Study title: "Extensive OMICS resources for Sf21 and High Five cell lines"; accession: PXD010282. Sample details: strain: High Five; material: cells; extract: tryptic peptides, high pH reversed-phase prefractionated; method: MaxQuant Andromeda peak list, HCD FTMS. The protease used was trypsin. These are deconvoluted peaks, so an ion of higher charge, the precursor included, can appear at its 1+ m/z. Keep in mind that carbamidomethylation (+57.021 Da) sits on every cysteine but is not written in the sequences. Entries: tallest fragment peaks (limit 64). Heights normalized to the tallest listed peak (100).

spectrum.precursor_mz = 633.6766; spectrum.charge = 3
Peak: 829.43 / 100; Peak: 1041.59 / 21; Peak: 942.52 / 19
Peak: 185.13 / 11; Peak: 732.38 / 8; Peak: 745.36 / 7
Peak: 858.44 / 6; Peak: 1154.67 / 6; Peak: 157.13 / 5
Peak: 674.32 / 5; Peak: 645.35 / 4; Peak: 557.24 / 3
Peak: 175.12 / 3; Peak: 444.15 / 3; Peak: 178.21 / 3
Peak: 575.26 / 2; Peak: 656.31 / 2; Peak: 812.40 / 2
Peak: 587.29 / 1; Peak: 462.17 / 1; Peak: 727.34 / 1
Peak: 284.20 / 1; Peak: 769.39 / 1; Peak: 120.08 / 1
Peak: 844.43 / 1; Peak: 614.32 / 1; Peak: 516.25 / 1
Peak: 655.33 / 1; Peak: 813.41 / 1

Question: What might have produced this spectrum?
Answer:
- IAVSAGDMIVIPSGIYHR - very high

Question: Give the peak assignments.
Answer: 157.13 is a2; 175.12 is y1; 185.13 is b2; 284.20 is b3; 614.32 is b7; 645.35 is y5; 727.34 is b8-H2O; 732.38 is y6; 745.36 is b8; 812.40 is y7-NH3; 829.43 is y7; 858.44 is b9; 942.52 is y8; 1041.59 is y9; 1154.67 is y10